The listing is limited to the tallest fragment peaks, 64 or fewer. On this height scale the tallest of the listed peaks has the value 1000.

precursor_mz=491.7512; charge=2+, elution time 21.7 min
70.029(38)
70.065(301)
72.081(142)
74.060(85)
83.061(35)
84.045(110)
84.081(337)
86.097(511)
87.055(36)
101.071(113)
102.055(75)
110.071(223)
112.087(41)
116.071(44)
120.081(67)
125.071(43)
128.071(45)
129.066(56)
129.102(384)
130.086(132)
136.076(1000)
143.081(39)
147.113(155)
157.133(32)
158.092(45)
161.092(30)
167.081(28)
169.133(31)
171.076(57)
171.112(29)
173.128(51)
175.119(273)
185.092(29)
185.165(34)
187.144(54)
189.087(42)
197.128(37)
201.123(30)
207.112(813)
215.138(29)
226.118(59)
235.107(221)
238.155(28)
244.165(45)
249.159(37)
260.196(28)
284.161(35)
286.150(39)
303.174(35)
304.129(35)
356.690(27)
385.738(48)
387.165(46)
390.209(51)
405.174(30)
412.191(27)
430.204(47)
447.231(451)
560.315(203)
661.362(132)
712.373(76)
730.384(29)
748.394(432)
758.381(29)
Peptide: AYSTIGSQR [almost certain]
Modified residues: none | Elemental formula: C41H67N13O15 | Calculated monoisotopic mass: 981.4880 Da | Mass error: -0.1 ppm | Cleavages seen: 7 of 8 | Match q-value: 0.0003
Ion assignments:
136.08	imm. Y
207.11	a2
86.10	imm. L/I
447.23	y4
748.39	y7
175.12	y1
235.11	b2
560.32	y5
661.36	y6
101.07	imm. Q
84.05	imm. Q-NH3
74.06	imm. T
171.08	int. ST-H2O
187.14	int. TI-CO
390.21	y3
430.20	y4-NH3
158.09	y1-NH3
189.09	int. ST
112.09	imm. R-NH3
286.15	y2-NH3
197.13	int. TI-H2O
304.13	b3-H2O
303.17	y2
405.17	b4-H2O
161.09	int. ST-CO
215.14	int. TI
730.38	y7-H2O
171.11	int. IG

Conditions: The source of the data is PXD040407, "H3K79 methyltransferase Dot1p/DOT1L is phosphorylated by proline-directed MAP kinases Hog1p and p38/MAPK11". The origin of the sample is Saccharomyces cerevisiae. Experimental condition: material: purified Dot1p protein (gel band). Protease: trypsin. The spectra were recorded on Q Exactive HF.